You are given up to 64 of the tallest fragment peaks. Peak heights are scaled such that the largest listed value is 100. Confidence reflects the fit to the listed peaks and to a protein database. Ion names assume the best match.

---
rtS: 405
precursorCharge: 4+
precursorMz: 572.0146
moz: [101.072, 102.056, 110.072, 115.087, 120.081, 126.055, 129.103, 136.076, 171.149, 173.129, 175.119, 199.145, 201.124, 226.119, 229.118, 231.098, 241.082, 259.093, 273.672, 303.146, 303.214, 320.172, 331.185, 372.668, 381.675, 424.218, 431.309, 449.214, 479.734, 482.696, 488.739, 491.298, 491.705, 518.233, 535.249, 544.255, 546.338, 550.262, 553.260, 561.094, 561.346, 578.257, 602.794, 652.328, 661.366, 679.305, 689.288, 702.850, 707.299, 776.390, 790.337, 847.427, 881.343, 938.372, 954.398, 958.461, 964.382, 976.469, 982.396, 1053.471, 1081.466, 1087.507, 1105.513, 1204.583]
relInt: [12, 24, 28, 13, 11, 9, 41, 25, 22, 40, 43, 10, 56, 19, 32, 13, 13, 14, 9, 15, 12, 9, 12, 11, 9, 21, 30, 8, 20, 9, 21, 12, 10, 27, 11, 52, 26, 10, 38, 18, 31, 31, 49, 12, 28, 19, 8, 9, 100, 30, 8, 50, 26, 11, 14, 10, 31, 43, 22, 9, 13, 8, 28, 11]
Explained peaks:
175.119  y1
303.214  y2
431.309  y3
546.338  y4
273.672  y4 2+
661.366  y5
331.185  y5 2+
776.390  y6
847.427  y7
424.218  y7 2+
976.469  y8
488.739  y8 2+
1105.513  y9
553.260  y9 2+
1204.583  y10
602.794  y10 2+
652.328  y11 2+
702.850  y12 2+
449.214  y15 4+
881.343  b6
982.396  b7
491.705  b7 2+
1081.466  b8
958.461  y8-H2O
479.734  y8-H2O 2+
1087.507  y9-H2O
544.255  y9-H2O 2+
964.382  b7-H2O
482.696  b7-H2O 2+
954.398  a7
1053.471  a8
171.149  VV-CO internal
173.129  TV-CO internal
199.145  VV internal
201.124  TV internal
229.118  VE internal
231.098  EE-CO internal
241.082  EE-H2O internal
259.093  EE internal
102.056  Imm-E
136.076  Imm-Y
Candidate peptides: {"[Carbamyl]-YREEEMTVVEEADDDKKR": "very high"}
Molecular formula: C93H149N27O38S
Calculated mass: 2284.0278 Da
Bonds covered: 13 of 17
Species: Homo sapiens
Measured neutral mass: 2284.029 Da
Order taken from the database: Y1-E3, E4-M6

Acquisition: The sample was taken from Homo sapiens. Sample details: strain: HUVEC (primary human umbilical vein endothelial cells); material: endothelial cells; treatment: interleukin 1-beta; extract: nuclear protein fraction; method: label-free DDA, Q Exactive. Digestion of the proteins employed trypsin. Note that fragmentation was by HCD.